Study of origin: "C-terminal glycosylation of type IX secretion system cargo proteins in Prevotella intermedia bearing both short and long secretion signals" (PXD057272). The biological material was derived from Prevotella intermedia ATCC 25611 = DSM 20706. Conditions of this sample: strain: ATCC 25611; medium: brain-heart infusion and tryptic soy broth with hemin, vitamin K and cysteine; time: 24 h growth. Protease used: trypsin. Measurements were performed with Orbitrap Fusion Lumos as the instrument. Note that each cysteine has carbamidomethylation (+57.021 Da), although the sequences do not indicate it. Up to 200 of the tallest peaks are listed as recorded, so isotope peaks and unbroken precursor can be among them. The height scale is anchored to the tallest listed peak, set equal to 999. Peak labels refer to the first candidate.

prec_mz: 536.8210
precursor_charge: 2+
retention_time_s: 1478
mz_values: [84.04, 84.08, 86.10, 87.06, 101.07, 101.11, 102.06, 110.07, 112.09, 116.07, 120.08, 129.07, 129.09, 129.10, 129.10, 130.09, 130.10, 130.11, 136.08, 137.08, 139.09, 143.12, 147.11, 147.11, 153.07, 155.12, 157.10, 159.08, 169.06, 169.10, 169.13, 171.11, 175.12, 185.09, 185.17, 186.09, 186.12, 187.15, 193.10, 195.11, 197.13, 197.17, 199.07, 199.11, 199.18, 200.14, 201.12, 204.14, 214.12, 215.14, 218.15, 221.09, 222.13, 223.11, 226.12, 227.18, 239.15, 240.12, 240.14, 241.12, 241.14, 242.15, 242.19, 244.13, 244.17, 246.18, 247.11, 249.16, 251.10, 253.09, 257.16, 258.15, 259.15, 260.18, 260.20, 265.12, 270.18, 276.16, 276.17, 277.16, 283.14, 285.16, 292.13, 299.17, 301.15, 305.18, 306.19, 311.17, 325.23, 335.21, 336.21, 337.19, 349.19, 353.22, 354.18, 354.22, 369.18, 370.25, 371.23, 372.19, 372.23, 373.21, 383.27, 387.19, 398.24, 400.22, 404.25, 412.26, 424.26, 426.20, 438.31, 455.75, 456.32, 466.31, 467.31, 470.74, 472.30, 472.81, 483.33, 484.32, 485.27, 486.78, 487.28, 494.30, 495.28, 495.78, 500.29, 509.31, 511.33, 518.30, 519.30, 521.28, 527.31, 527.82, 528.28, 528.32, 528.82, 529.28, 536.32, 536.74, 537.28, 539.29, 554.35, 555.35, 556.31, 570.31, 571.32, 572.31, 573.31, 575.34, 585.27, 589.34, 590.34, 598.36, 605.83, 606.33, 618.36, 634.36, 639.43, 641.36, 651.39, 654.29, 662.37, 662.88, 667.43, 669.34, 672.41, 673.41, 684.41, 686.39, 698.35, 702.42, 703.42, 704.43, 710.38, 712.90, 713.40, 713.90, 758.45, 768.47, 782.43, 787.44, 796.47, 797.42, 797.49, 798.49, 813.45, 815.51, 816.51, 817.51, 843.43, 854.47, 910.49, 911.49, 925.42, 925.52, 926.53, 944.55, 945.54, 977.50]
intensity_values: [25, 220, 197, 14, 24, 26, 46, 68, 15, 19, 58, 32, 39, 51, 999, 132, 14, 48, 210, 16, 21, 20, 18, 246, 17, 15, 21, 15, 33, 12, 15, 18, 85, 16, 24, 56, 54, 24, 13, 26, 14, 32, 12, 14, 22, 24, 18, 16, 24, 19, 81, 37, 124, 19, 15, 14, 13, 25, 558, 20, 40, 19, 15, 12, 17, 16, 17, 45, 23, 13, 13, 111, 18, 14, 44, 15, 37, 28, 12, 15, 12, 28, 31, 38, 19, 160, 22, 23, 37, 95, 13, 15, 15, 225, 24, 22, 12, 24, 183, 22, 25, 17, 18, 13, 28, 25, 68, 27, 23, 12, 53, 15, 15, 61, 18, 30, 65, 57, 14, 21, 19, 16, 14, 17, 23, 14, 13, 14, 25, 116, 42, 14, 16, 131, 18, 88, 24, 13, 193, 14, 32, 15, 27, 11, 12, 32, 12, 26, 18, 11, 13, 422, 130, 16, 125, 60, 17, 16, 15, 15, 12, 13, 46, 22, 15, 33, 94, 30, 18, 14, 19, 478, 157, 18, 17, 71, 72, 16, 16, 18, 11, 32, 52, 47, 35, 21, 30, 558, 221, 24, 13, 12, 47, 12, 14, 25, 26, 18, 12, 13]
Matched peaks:
E-H2O immonium 84.04
K-NH3 immonium 84.08
L/I immonium 86.10
N immonium 87.06
K immonium 101.11
a1 102.06
y1-H2O 129.10
y1-NH3 130.09
y1-H2O isotope 130.11
y1 147.11
internal-SA 159.08
internal-AN 186.09
internal-NV-CO 186.12
internal-LI-CO 199.18
y2-H2O 200.14
y2-NH3 201.12
internal-NV 214.12
y2 218.15
internal-LI 227.18
b2-H2O 240.14
b2-NH3 241.12
b2-H2O isotope 241.14
internal-KL 242.19
b2 258.15
b2 isotope 259.15
internal-NVS-H2O 283.14
internal-ANV 285.16
internal-IAN 299.17
internal-NVS 301.15
y3 305.18
y3 isotope 306.19
b3-H2O 353.22
b3-H2O isotope 354.22
b3 371.23
internal-ANVS 372.19
b3 isotope 372.23
internal-IANV 398.24
y4 404.25
internal-LIAN 412.26
a4 456.32
b4-H2O 466.31
b4-H2O isotope 467.31
y9^2 472.30
y9^2 isotope 472.81
b4 484.32
y5-H2O 500.29
y5 518.30
y5 isotope 519.30
prec-H2O^2 527.82
prec-H2O^2 isotope 528.32
y6-H2O 571.32
y6-NH3 572.31
y6-NH3 isotope 573.31
y6 589.34
y6 isotope 590.34
b6-H2O 651.39
y7-H2O 684.41
y7 702.42
y7 isotope 703.42
y7 2nd isotope 704.43
b7 768.47
y8 815.51
y8 isotope 816.51
y8 2nd isotope 817.51
b9 926.53
Leading candidate: EKLIANVSAK
Match confidence: 50%
Runners-up: EKLLANVSAK [50%]
These differ only by I and L, which have the same mass.
Neutral mass: 1071.627 Da
Probably mixed in: VGKDPLLSSR (2+, m/z 536.31): b2 157.10, y1 175.12, y3 349.19, b4 400.22, y6 672.41, y7 787.44